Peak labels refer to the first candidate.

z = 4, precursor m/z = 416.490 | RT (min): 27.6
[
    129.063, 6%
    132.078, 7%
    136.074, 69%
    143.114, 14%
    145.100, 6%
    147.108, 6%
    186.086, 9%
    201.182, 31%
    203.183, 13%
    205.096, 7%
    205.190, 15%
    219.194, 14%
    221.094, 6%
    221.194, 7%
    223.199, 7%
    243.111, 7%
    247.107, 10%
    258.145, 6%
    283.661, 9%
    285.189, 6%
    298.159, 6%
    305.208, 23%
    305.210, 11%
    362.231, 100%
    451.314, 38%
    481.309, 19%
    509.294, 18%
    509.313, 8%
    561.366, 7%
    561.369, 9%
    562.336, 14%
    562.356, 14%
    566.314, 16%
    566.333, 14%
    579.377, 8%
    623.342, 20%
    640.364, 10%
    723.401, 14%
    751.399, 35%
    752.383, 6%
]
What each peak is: imm. Y = 136.074 | internal-GQ = 186.086 | internal-FG = 205.096 | intact tag = 305.210 | b1 = 362.231 | y1 = 451.314 | a2 = 481.309 | b2 = 509.294 | y2-H2O = 561.366 | y2-NH3 = 562.356 | b3 = 566.314 | y2 = 579.377 | b4 = 623.342 | a5 = 723.401 | b5 = 751.399
Proposed peptide: [iTRAQ8plex]-GFGGQYGIQK[iTRAQ8plex]
Confidence: 0.99
Not ruled out: none
Mods: an iTRAQ 8-plex tag on the N-terminus and an iTRAQ 8-plex tag on K10; Chemical formula: C62[13C]14H119N19[15N]2O20; Share of listed intensity explained: 60%; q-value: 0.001; Source protein: SH3 domain-containing protein (HCLS1, A0ABI7YSE6); Residues: 193-202; Observed mass: 1661.931 Da; Residues the ladder does not order: Y6-I8

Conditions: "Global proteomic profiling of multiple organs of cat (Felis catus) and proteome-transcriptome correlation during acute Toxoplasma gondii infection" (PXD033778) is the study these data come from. In terms of species, the sample is from Felis catus. Sample conditions: time: 7 days post-infection. Protease for the digest: trypsin. Instrument: TripleTOF 5600.